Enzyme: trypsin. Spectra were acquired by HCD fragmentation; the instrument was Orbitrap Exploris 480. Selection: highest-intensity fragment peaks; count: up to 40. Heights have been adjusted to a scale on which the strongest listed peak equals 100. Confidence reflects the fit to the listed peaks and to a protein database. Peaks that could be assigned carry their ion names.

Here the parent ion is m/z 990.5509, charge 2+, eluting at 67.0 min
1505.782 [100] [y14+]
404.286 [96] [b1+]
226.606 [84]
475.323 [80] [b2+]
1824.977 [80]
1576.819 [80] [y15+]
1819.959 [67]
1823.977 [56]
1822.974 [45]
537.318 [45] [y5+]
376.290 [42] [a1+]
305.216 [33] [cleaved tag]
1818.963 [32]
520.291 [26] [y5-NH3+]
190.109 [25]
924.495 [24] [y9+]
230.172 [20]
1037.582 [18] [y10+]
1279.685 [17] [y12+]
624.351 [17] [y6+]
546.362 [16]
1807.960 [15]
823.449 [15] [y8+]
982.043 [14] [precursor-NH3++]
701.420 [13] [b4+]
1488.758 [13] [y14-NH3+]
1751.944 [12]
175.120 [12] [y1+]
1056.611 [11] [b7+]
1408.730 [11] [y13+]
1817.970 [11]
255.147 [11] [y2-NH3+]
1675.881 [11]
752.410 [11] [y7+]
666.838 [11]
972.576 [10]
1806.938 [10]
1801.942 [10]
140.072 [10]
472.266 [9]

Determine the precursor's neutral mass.
1979.087 Da, from (m/z − 1.00728) × 2.

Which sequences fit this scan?
(+304.21)-VAPENQLTAQSPPAPR
Confidence in the match: 99%

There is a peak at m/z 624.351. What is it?
The signal at m/z 624.351 corresponds to y6+, namely the last 6 residues (SPPAPR), charge 1+.

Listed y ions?
y1, y5, y6, y7, y8, y9, y10, y12, y13, y14 and y15.